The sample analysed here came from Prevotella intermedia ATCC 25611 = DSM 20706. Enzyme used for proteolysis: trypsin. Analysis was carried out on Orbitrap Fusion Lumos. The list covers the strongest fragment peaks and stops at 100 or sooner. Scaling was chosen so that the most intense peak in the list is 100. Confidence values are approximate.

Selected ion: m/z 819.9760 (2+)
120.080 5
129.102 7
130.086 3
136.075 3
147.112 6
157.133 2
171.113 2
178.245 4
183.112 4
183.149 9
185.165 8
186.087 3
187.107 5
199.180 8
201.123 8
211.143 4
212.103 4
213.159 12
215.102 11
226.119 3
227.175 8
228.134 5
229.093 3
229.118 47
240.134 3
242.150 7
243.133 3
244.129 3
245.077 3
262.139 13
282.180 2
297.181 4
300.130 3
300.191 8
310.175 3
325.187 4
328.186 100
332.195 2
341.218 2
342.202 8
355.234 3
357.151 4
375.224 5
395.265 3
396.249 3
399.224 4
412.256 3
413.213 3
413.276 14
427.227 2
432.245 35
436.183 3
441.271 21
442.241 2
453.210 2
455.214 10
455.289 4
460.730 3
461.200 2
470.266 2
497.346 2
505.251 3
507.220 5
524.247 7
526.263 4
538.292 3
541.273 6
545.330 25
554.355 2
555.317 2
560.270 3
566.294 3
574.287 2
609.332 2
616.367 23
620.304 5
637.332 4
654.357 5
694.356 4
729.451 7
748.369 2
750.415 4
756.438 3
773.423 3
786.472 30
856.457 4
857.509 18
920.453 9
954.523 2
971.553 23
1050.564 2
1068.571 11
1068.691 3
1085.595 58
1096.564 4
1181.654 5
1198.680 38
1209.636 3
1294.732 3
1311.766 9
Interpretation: IDVLINNAGLALGLDK - almost certain
Theoretical neutral mass: 1637.9352 Da; Mass error: +1.4 ppm; Bonds covered: 14 of 15; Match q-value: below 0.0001; Neutral mass: 1637.937 Da
Matched peaks: y1+ 147.112, y2+ 262.139, y3+ 375.224, y4+ 432.245, y5+ 545.330, y6+ 616.367, y7+ 729.451, y8+ 786.472, y9+ 857.509, y10+ 971.553, y11+ 1085.595, y12+ 1198.680, y13+ 1311.766, b2+ 229.118, b3+ 328.186, b4+ 441.271, b5+ 554.355, y1-H2O+ 129.102, y1-NH3+ 130.086, y2-H2O+ 244.129, y10-NH3+ 954.523, y11-NH3+ 1068.571, y12-NH3+ 1181.654, y13-NH3+ 1294.732, b3-H2O+ 310.175, a2+ 201.123, a3+ 300.191, a4+ 413.276, internal-GL 171.113, internal-VL-CO 185.165, internal-NA 186.087, internal-DV-CO 187.107, internal-LI-CO 199.180, internal-VL 213.159, internal-DV 215.102, internal-LI 227.175, internal-IN 228.134, internal-NN 229.093, internal-AGL 242.150, internal-NNA 300.130, internal-LIN 341.218, internal-GLAL 355.234, internal-NNAG 357.151, internal-LGLD 399.224, internal-INNA 413.213